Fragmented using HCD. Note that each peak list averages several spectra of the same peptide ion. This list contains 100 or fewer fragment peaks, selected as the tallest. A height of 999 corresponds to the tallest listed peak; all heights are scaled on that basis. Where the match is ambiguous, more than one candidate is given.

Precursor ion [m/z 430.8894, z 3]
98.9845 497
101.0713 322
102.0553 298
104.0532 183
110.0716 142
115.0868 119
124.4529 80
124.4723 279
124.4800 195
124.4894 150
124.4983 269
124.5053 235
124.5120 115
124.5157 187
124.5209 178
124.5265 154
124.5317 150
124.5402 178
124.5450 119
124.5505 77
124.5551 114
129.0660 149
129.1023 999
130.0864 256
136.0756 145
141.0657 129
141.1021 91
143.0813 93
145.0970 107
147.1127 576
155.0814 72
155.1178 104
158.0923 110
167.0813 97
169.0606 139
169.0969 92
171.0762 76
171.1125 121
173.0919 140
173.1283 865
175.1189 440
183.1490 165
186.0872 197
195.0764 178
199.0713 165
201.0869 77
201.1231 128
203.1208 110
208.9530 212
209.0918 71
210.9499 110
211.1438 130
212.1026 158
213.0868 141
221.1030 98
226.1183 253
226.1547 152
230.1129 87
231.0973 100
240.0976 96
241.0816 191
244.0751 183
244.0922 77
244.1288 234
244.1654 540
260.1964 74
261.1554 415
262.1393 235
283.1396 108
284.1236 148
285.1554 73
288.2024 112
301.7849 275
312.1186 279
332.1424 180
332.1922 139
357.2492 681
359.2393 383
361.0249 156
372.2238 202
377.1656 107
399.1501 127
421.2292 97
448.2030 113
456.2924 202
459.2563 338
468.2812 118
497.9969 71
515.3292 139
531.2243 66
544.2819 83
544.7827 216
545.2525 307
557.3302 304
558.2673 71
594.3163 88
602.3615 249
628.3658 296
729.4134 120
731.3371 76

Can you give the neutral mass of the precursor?
With 1.00728 as the proton mass, (m/z − 1.00728) × 3 = 1289.646 Da.

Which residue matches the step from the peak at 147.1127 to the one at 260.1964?
A difference of 113.0837 is observed; it matches leucine or isoleucine (L/I), residue mass 113.0841.

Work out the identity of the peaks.
y1 +K at 147.11 | y2 +L at 260.20 | y3 +P at 357.25 | y5 +AE at 557.33 | y6 +A at 628.37 | y7 +T at 729.41 | b2 +AN at 186.09 | y1-H2O at 129.10 | y1-NH3 at 130.09 | y4-H2O at 468.28 | y11-H2O^2+ at 544.28 | b2-NH3 at 169.06 | a2 at 158.09 | E immonium at 102.06

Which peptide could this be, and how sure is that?
* ANSSTTTAAEPLK: very strong, 99%